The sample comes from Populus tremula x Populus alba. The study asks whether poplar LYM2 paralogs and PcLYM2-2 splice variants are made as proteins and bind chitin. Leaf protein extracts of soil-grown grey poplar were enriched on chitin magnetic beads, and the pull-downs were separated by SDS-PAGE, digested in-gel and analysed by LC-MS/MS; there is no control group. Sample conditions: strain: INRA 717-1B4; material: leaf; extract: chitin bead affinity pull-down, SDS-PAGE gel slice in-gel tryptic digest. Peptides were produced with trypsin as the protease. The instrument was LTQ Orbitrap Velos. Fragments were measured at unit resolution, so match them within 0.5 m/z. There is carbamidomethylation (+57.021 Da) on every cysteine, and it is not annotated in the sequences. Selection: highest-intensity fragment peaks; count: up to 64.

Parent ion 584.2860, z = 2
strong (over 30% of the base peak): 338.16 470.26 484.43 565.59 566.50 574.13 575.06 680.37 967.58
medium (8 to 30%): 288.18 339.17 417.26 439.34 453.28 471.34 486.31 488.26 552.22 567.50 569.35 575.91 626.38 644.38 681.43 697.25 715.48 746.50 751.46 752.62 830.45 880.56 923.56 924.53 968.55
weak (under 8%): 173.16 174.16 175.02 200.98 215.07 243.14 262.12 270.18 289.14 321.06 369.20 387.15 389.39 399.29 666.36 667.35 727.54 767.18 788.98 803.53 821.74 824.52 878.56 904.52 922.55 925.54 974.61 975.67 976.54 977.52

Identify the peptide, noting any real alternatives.
SISEAVGADYR
P(correct): 99%

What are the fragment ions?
[(173.16, "a2"), (175.02, "y1"), (270.18, "b3-H2O"), (288.18, "b3"), (338.16, "y2"), (389.39, "a4"), (399.29, "b4-H2O"), (417.26, "b4"), (453.28, "y3"), (470.26, "b5-H2O"), (471.34, "b5-H2O M+1"), (484.43, "y9²⁺"), (488.26, "b5"), (569.35, "b6-H2O"), (575.06, "p-H2O²⁺"), (626.38, "b7-H2O"), (644.38, "b7"), (680.37, "y6"), (681.43, "y6 M+1"), (715.48, "b8"), (751.46, "y7"), (752.62, "y7 M+1"), (830.45, "b9"), (880.56, "y8"), (967.58, "y9"), (968.55, "y9 M+1")]

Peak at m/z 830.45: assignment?
m/z: 830.45 | Ion: b9 | Description: the first 9 residues (SISEAVGAD), charge 1+